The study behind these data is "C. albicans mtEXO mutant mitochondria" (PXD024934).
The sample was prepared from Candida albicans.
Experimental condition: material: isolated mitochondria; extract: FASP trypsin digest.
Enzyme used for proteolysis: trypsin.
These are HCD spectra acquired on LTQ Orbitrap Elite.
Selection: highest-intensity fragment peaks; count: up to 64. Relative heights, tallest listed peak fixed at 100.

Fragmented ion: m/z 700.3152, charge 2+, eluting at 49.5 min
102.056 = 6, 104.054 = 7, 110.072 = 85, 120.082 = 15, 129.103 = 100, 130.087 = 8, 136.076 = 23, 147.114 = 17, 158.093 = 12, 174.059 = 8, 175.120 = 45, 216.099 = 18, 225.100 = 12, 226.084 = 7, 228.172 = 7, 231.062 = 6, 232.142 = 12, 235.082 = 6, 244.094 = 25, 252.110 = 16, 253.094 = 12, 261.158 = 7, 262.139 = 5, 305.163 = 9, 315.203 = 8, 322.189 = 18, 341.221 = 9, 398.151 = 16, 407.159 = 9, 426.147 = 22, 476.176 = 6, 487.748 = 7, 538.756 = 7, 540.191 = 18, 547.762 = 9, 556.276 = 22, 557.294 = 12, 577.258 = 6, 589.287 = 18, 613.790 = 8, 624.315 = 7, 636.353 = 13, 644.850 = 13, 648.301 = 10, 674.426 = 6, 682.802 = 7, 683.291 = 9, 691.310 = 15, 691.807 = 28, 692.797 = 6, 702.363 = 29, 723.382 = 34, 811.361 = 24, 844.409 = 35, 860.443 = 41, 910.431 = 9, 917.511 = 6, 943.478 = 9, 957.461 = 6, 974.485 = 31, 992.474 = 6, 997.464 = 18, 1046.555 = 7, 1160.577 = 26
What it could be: {"(ac)-MDHNHSSNLFR": 0.99}
Mods: acetylation on the N-terminus
Molecular formula: C58H86N20O19S
Calculated monoisotopic mass: 1398.6099 Da
Backbone bonds with an ion: 8 of 10
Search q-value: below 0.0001
Source protein: Vacuolar protein sorting-associated protein 68 (CAALFM_C602180WA, A0A1D8PPU3)
Residues: 1-11
Taxon: Candida albicans
Observed mass: 1398.616 Da
Fragment ions: imm. M (104.054) | imm. H (110.072) | imm. F (120.082) | y1-NH3 (158.093) | b1 (174.059) | y1 (175.120) | HS internal (225.100) | HN internal (252.110) | DH internal (253.094) | y2-NH3 (305.163) | y2 (322.189) | a3 (398.151) | b3 (426.147) | y8 2+ (487.748) | b4 (540.191) | y9-NH3 2+ (547.762) | y9 2+ (556.276) | y10 2+ (613.790) | y5 (636.353) | precursor-H2O 2+ (691.310) | precursor-NH3 2+ (691.807) | y6 (723.382) | y7 (860.443) | y8-NH3 (957.461) | y8 (974.485)